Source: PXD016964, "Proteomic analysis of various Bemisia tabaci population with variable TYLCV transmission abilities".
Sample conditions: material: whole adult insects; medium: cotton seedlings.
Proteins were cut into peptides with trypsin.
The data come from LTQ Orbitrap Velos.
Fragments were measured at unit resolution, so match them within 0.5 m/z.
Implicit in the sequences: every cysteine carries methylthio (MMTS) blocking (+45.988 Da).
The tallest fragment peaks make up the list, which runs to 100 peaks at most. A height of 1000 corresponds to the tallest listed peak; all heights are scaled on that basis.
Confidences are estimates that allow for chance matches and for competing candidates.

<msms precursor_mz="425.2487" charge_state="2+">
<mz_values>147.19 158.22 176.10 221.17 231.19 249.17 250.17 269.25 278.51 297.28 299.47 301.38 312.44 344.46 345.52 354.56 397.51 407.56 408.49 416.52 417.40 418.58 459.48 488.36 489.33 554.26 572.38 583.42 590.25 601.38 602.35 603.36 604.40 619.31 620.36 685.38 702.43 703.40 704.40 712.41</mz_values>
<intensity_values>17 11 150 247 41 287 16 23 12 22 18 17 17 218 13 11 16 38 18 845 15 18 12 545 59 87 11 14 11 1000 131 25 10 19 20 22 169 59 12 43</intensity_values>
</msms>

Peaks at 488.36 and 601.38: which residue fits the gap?
With a residue mass of 113.08, leucine or isoleucine (L/I) matches the gap of 113.02.

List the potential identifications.
FTIPIMK
Est. probability: 0.99

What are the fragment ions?
221.17 -> a2, 231.19 -> b2-H2O, 249.17 -> b2, 416.52 -> prec-H2O^2, 488.36 -> y4, 489.33 -> y4 13C, 554.26 -> b5-H2O, 601.38 -> y5, 602.35 -> y5 13C, 702.43 -> y6, 703.40 -> b6, 704.40 -> b6 13C